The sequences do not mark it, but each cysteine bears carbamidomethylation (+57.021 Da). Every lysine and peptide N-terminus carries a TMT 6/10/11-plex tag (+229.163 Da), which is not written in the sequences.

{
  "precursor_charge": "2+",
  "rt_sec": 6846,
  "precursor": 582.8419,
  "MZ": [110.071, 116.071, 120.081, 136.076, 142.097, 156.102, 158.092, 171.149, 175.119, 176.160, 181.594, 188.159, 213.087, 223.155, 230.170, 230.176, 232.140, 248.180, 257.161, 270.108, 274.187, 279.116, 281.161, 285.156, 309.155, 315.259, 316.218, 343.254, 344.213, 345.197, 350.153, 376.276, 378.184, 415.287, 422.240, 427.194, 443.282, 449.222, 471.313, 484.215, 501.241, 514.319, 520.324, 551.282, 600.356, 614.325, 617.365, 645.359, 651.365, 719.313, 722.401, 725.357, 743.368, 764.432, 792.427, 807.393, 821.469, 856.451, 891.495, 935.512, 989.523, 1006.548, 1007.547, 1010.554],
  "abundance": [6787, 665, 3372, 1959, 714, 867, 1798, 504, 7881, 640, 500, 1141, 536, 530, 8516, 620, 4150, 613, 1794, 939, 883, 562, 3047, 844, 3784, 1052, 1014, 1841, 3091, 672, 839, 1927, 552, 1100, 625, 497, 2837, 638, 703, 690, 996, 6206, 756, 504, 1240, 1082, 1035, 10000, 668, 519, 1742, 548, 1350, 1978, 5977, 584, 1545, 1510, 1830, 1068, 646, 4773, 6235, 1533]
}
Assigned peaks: y1 (175.119), y2 (274.187), y4 (520.324), y5 (651.365), y6 (722.401), y7 (821.469), b1 (344.213), b2 (443.282), b3 (514.319), b4 (645.359), b5 (792.427), b6 (891.495), y1-NH3 (158.092), y2-NH3 (257.161), a1 (316.218), a2 (415.287), a4 (617.365), a5 (764.432), int MF (279.116), int AMF (350.153), int MFV (378.184), int VAMF (449.222), imm(F) (120.081), whole tag (230.170)
Candidate: NVAMFVVR, 99%
Modified residues: only the fixed ones | Formula: C50[13C]4H90N13[15N]O12S | Monoisotopic mass: 1163.6688 Da | Error: +0.4 ppm | Cleavages seen: 7 of 7 | Observed mass: 1163.669 Da

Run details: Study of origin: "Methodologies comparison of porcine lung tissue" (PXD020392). The sample comes from Sus scrofa domesticus. Sample details: material: lung tissue; tmt mix: control and hydrogen sulfide inhalation lung samples; fraction: fraction 4. The enzyme used for digestion was trypsin. The spectra come from Orbitrap Fusion Lumos, and fragmentation was by HCD.